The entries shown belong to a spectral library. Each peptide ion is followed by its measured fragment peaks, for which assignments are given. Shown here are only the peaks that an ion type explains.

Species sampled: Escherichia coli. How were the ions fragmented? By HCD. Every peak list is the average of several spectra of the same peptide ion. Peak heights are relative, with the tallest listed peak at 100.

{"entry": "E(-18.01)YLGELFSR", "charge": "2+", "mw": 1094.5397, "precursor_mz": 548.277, "data": [[84.045,9,"a1"],[86.097,100,"imm(L/I)"],[102.056,4,"imm(E)"],[120.081,15,"imm(F)"],[136.076,10,"imm(Y)"],[143.118,4,"internal-LG-CO"],[171.113,4,"internal-LG"],[175.120,6,"y1"],[187.072,5,"internal-GE"],[215.140,7,"internal-EL-CO"],[243.135,4,"internal-EL"],[247.108,5,"a2"],[262.152,5,"y2"],[360.193,4,"a3"],[388.186,6,"b3"],[409.220,11,"y3"],[445.206,4,"b4"],[522.305,20,"y4"],[651.352,6,"y5"],[708.371,20,"y6"]]}
Probability: 99%

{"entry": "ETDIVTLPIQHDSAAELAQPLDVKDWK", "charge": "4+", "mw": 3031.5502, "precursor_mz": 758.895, "data": [[213.087,11,"b2-H2O"],[213.160,4,"internal-IV"],[215.140,20,"internal-TL"],[226.119,10,"internal-QP"],[231.098,8,"b2"],[243.134,7,"internal-EL"],[326.172,12,"internal-PLD"],[328.115,26,"b3-H2O"],[333.193,35,"y2"],[346.125,30,"b3"],[425.240,10,"internal-PLDV"],[431.215,11,"a4"],[441.198,25,"b4-H2O"],[448.220,7,"y3"],[459.209,11,"b4"],[500.778,21,"y8^2+"],[540.268,6,"b5-H2O"],[555.801,7,"y9-H2O^2+"],[556.297,10,"y9-NH3^2+"],[576.315,11,"y4"],[591.290,6,"internal-PIQHD"],[641.314,6,"b6-H2O"],[668.363,17,"internal-PLDVKD"],[675.383,14,"y5"],[754.394,10,"y20^3+"],[790.411,14,"y6"],[903.493,8,"y7"],[1000.549,100,"y8"],[1111.583,17,"y9-NH3"],[1128.603,7,"y9"],[1131.084,13,"y20^2+"],[1199.643,13,"y10"]]}
Probability: 99%